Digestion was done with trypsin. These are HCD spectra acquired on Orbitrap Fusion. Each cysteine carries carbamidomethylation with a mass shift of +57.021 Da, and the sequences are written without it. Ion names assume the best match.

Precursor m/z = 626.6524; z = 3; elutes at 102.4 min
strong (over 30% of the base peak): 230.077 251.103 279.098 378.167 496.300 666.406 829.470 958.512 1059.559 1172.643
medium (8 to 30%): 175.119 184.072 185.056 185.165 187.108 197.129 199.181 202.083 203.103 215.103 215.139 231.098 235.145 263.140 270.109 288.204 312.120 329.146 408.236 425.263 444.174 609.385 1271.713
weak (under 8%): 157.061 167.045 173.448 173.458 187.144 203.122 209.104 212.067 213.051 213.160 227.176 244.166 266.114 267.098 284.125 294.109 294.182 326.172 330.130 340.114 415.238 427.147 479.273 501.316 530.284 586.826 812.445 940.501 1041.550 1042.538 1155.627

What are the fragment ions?
y1 175.119 | int. VI-CO 185.165 | int. DV-CO 187.108 | int. IT-CO 187.144 | int. IT-H2O 197.129 | a2 202.083 | int. TE-CO 203.103 | int. AH 209.104 | b2-H2O 212.067 | b2-NH3 213.051 | int. VI 213.160 | int. DV 215.103 | int. IT 215.139 | b2 230.077 | int. TE 231.098 | int. YV-CO 235.145 | int. DY-CO 251.103 | int. YV 263.140 | int. DY 279.098 | y2 288.204 | b3-NH3 312.120 | b3 329.146 | int. DVD 330.130 | int. VDY 378.167 | y3-NH3 408.236 | y7²⁺ 415.238 | y3 425.263 | b4-NH3 427.147 | b4 444.174 | y4-NH3 479.273 | y4 496.300 | y9²⁺ 530.284 | y10²⁺ 586.826 | y5 609.385 | y6 666.406 | y7-NH3 812.445 | y7 829.470 | y8-H2O 940.501 | y8 958.512 | y9-H2O 1041.550 | y9-NH3 1042.538 | y9 1059.559 | y10-NH3 1155.627 | y10 1172.643 | y11 1271.713

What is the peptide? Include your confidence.
NDVDYVITEYGIAHLR, probability 99%

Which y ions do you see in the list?
y1, y2, y3, y4, y5, y6, y7, y8, y9, y10 and y11.